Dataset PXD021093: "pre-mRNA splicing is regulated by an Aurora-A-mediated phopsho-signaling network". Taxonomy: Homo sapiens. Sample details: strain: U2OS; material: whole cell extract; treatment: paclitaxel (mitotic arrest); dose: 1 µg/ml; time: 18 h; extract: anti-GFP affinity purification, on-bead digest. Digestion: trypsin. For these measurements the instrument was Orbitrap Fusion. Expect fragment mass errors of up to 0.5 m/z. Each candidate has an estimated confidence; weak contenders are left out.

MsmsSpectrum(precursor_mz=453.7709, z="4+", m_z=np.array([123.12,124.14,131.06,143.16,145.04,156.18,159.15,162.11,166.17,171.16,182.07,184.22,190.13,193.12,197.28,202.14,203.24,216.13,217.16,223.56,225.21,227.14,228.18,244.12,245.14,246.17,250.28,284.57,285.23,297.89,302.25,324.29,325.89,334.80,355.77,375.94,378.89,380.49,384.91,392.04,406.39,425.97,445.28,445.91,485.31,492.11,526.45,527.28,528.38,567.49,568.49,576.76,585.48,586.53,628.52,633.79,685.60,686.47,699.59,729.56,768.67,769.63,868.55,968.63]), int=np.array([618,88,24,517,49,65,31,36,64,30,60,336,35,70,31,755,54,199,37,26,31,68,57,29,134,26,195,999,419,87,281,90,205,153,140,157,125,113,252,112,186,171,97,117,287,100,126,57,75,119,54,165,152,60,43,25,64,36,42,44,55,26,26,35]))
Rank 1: not identified
Neutral mass: 1811.054 Da